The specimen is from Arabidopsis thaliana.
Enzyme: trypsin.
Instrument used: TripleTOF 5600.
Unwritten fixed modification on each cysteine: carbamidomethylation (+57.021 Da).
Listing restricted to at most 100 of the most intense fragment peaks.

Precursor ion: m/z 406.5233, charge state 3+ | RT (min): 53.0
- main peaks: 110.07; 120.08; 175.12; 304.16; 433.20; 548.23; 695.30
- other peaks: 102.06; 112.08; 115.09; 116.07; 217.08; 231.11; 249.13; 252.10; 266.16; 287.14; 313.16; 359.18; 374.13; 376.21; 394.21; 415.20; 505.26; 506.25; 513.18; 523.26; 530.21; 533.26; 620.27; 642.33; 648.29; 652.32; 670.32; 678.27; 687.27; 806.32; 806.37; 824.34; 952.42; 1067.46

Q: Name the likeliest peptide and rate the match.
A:
#1 HKQEFDEER, near certain, 99%

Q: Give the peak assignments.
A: imm(H) (110.07) | imm(F) (120.08) | y1+ (175.12) | b2-NH3+ (249.13) | b2+ (266.16) | y2-NH3+ (287.14) | y2+ (304.16) | b3-H2O+ (376.21) | b3+ (394.21) | y3-H2O+ (415.20) | y3+ (433.20) | b4-H2O+ (505.26) | b4+ (523.26) | y4-H2O+ (530.21) | y4+ (548.23) | a5+ (642.33) | b5-H2O+ (652.32) | b5+ (670.32) | y5-NH3+ (678.27) | y5+ (695.30) | y6-H2O+ (806.32) | y6+ (824.34)